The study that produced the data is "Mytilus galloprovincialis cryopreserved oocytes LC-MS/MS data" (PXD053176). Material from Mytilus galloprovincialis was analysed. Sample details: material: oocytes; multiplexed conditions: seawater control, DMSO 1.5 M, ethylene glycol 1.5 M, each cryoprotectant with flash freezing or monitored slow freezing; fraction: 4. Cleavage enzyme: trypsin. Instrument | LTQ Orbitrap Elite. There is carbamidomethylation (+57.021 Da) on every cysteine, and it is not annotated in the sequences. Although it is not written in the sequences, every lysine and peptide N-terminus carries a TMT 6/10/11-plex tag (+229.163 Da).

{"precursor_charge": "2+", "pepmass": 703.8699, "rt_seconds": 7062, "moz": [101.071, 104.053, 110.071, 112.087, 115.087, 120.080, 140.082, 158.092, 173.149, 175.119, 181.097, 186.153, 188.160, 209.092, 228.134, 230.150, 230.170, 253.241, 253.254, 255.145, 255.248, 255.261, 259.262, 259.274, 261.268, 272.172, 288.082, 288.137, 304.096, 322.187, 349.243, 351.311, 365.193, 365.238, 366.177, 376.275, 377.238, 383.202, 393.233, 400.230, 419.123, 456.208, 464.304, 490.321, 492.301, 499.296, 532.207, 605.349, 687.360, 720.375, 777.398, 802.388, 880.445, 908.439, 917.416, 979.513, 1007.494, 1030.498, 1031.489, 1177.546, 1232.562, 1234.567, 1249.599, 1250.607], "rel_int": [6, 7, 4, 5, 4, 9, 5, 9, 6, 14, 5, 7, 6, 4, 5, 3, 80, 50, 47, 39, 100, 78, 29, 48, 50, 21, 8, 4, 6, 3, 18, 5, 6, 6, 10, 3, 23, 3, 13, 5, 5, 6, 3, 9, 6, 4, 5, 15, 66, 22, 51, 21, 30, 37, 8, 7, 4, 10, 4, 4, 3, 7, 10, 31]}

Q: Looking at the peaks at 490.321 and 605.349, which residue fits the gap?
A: The separation is 115.028, consistent with aspartate (D) at residue mass 115.027.

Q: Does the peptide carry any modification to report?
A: None to report.

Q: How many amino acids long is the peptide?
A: 10 residues in total.

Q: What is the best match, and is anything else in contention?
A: FLDDGMVQPR
Estimated probability: 99%

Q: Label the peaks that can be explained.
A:
- 175.119: y1
- 272.172: y2
- 400.230: y3
- 499.296: y4
- 687.360: y6
- 802.388: y7
- 917.416: y8
- 1030.498: y9
- 377.238: b1
- 490.321: b2
- 605.349: b3
- 720.375: b4
- 777.398: b5
- 908.439: b6
- 158.092: y1-NH3
- 255.145: y2-NH3
- 383.202: y3-NH3
- 349.243: a1
- 880.445: a6
- 288.082: DDG internal
- 288.137: GMV internal
- 304.096: DGM internal
- 419.123: DDGM internal
- 101.071: Q immonium
- 104.053: M immonium
- 112.087: R-NH3 immonium
- 120.080: F immonium
- 230.170: tag ion

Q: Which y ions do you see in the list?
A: y1, y2, y3, y4, y6, y7, y8 and y9.

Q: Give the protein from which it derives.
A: Palmitoyl-protein thioesterase 1 (MGAL_10B082626, A0A8B6D6E2), residues 222 to 231.